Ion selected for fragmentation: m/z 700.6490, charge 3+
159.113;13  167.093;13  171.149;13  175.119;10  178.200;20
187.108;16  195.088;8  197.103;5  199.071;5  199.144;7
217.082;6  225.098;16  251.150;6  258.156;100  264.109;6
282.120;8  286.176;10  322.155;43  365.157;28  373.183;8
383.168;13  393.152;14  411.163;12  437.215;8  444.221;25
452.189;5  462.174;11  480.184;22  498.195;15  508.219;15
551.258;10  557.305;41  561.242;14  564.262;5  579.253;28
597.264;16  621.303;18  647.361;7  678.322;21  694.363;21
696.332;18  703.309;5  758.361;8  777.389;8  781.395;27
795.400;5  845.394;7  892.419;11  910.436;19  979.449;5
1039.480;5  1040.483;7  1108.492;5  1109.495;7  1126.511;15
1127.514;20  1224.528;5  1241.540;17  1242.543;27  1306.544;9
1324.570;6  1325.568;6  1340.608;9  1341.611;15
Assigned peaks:
175.12  y1
322.16  y2
508.22  y4
621.30  y5
758.36  y6
845.39  y7
217.08  b2
411.16  b4
498.20  b5
597.26  b6
696.33  b7
795.40  b8
910.44  b9
1126.51  b11
258.16  y2-CH4SO
373.18  y3-CH4SO
444.22  y4-CH4SO
557.31  y5-CH4SO
694.36  y6-CH4SO
781.40  y7-CH4SO
1039.48  y9-CH4SO
1241.54  y11-CH4SO
1340.61  y12-CH4SO
199.07  b2-H2O
393.15  b4-H2O
480.18  b5-H2O
579.25  b6-H2O
678.32  b7-H2O
777.39  b8-H2O
892.42  b9-H2O
979.45  b10-H2O
1108.49  b11-H2O
1324.57  b13-H2O
383.17  a4
264.11  internal SGH-H2O
282.12  internal SGH
286.18  internal SVV
437.22  internal HLAD
1040.48  y9-CH4SO isotope
1127.51  b11 isotope
1325.57  b13-H2O isotope
Rank 1: ESGHSVVVDSEESHLADM(ox)R
Assignment confidence: very strong, 99%
Intensity explained: 71%
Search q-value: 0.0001
Precursor neutral mass: 2098.925 Da
Residues whose order the peaks leave open: E1-S2, G3-H4, S10-E11, A16-D17

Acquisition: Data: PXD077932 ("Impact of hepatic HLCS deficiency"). The sample was prepared from Mus musculus. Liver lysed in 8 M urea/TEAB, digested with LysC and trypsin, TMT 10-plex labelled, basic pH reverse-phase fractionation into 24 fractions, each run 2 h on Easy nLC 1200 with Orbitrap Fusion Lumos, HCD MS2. Recorded for this sample: run type: fraction series; material: liver; genotype: Hlcs floxed; time: 24 h fasted; tmt mix: eGFP-injected control and iCre-injected Hlcs liver knockout; fraction: 5. Proteolysis: trypsin. Recorded with HCD fragmentation (instrument: Orbitrap Fusion Lumos).